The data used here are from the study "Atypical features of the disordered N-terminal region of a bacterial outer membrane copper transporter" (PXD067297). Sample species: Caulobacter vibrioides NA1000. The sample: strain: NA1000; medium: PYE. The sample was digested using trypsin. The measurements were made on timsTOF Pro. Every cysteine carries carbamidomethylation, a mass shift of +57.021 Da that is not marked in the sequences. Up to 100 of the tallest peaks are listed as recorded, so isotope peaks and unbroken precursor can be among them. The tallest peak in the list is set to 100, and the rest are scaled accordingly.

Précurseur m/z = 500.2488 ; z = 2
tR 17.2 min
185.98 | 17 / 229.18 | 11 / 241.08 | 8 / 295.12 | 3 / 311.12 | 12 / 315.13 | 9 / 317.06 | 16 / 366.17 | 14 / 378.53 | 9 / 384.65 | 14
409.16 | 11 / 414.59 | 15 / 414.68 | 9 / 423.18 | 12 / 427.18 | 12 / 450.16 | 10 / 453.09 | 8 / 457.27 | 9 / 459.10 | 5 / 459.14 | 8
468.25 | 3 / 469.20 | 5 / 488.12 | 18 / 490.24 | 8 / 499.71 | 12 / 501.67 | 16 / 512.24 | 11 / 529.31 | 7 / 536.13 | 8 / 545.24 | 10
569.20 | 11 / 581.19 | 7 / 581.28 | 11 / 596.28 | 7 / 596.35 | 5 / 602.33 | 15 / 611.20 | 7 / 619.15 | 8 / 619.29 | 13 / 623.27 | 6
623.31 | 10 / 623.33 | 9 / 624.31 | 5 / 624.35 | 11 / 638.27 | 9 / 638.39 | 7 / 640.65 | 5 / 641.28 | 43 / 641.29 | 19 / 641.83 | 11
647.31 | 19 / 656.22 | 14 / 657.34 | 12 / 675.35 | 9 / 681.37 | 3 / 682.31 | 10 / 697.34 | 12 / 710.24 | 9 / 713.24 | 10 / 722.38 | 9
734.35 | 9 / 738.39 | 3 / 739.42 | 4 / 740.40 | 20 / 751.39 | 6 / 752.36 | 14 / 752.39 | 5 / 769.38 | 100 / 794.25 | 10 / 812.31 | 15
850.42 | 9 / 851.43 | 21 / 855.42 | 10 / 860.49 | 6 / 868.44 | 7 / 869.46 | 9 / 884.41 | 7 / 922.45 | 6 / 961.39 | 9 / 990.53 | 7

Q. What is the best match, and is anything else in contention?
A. {"MVKPPAGGNE": 0.99}

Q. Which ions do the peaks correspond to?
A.
a6+	596.35
y7-H2O+	623.27
b6+	624.35
y7+	641.29
b7+	681.37
b8+	738.39
y8-NH3+	752.36
y8+	769.38
y9-H2O+	850.42
y9-NH3+	851.43
y9+	868.44

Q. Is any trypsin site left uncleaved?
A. None present.

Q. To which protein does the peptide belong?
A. Ribosomal RNA large subunit methyltransferase E (rlmE, Q9A7V4), residues 1 to 10.

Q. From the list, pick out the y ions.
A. y7, y8 and y9.

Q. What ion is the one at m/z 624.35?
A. The ion observed at m/z 624.35 is b6+. It represents the first 6 residues (MVKPPA), charge 1+.